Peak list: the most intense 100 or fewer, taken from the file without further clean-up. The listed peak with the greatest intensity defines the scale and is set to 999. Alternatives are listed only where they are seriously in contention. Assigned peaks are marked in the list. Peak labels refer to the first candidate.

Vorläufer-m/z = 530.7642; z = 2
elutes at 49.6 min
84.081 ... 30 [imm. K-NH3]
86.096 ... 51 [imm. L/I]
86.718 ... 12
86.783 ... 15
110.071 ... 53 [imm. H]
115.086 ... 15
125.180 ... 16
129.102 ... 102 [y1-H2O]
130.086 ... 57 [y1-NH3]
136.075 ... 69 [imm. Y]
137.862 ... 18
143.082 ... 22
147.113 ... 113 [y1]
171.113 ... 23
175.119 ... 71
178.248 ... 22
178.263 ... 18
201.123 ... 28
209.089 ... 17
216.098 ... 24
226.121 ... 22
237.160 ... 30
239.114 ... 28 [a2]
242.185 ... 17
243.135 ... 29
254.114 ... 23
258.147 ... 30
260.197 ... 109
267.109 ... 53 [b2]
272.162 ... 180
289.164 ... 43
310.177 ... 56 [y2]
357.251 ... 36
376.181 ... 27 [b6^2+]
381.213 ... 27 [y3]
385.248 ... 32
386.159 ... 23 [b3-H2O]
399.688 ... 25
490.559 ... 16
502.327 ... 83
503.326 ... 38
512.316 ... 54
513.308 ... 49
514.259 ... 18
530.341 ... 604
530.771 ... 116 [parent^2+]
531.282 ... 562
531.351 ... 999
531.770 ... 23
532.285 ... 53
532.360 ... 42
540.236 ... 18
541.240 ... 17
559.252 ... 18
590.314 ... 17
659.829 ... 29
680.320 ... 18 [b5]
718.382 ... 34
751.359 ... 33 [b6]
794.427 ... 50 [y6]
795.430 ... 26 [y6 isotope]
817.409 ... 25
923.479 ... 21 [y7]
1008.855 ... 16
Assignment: HEHYLAYK (99%)
Modified residues: none
Calculated monoisotopic mass: 1059.5138 Da
Cleavages seen: 5 of 7
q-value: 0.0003
Order not fixed by the main ion series: H3-L5

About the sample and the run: Yeast (Saccharomyces cerevisiae) strains expressing HA-tagged Tom40 or a Tom40-18 variant were compared with a pdr5-deletion strain carrying the empty p426-ADH vector, four replicates each. The design likely probes proteins associated with the mitochondrial outer membrane translocase Tom40. Sample details: organism: Saccharomyces cerevisiae. Digestion protease: trypsin. Fragmented by HCD.